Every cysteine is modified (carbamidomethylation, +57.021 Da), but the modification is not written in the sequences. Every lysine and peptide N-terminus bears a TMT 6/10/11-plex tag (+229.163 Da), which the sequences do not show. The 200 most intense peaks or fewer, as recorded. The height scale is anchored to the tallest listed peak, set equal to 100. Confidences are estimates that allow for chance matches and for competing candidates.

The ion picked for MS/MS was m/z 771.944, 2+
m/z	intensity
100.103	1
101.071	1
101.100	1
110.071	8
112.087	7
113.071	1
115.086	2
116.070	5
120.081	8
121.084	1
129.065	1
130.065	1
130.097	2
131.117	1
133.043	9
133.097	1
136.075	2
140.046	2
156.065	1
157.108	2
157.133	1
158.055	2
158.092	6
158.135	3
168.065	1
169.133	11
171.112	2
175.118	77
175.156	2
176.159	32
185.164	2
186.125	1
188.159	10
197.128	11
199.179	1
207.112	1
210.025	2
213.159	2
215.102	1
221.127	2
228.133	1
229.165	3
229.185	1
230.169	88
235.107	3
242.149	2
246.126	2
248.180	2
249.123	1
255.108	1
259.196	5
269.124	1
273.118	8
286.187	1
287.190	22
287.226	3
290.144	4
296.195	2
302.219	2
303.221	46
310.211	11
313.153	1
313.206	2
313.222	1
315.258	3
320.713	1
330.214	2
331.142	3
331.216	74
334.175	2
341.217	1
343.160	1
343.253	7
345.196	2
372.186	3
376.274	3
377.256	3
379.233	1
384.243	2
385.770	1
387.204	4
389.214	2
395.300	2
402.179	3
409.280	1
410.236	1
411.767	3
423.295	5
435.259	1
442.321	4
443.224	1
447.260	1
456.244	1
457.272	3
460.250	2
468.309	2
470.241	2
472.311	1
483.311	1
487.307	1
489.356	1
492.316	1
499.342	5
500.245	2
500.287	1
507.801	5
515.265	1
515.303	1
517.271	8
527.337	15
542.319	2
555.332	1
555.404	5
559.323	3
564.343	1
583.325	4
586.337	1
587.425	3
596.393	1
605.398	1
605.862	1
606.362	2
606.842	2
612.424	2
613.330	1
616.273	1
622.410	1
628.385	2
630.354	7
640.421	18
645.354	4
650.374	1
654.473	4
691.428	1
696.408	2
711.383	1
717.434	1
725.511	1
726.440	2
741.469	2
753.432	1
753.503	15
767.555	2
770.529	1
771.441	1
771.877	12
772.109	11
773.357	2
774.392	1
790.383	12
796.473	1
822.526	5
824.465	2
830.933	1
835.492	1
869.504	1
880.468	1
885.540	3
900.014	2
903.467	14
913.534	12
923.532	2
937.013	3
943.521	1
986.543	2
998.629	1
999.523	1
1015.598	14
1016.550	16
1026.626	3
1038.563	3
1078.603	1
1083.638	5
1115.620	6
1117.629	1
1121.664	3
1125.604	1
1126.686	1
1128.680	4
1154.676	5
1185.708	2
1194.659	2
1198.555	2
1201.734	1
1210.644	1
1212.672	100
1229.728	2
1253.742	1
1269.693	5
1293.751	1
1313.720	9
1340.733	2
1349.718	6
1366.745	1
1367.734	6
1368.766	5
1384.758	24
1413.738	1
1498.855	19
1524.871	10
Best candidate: TPVLLCIGAVDR, confident, 99%
Modified residues: only the fixed ones; Elemental formula: C65[13C]4H120N17[15N]O19S; Source protein: acylaminoacyl-peptidase (NEMVEDRAFT_v1g167135, A7S6Q1); Residues: 659-670; Organism: Nematostella vectensis; Observed mass: 1541.873 Da
Annotation: 101.071 int GA-CO, 112.087 immonium R-NH3, 129.065 int GA, 133.043 immonium C(cam), 157.108 y1-H2O, 158.092 y1-NH3, 169.133 int PV-CO, 171.112 int IG, 175.118 y1, 185.164 int VL-CO, 197.128 int PV, 213.159 int VL, 215.102 int VD, 228.133 int GAV, 230.169 cleaved tag, 242.149 int IGA, 273.118 y2-NH3, 290.144 y2, 303.221 a1, 310.211 int PVL, 331.142 int CIG, 331.216 b1, 341.217 int IGAV, 343.160 int GAVD, 372.186 y3-NH3, 387.204 int LLC, 389.214 y3, 402.179 int CIGA, 423.295 int PVLL, 443.224 y4-NH3, 460.250 y4, 499.342 a3, 500.245 y5-NH3, 500.287 int LLCI, 517.271 y5, 527.337 b3, 583.325 int PVLLC, 606.842 y11 2+, 612.424 a4, 613.330 y6-NH3, 622.410 b4-H2O, 630.354 y6, 640.421 b4, 696.408 int PVLLCI, 725.511 a5, 753.503 b5, 790.383 y7, 885.540 a6, 903.467 y8, 913.534 b6, 998.629 a7, 999.523 y9-NH3, 1016.550 y9, 1026.626 b7, 1083.638 b8, 1115.620 y10, 1126.686 a9, 1154.676 b9, 1194.659 y11-H2O, 1212.672 y11, 1253.742 b10, 1368.766 b11

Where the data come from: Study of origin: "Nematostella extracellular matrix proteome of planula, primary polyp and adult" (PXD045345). The sample derives from Nematostella vectensis. The sample: material: decellularized mesoglea (extracellular matrix). Proteins were digested with trypsin. The instrument used was Q Exactive.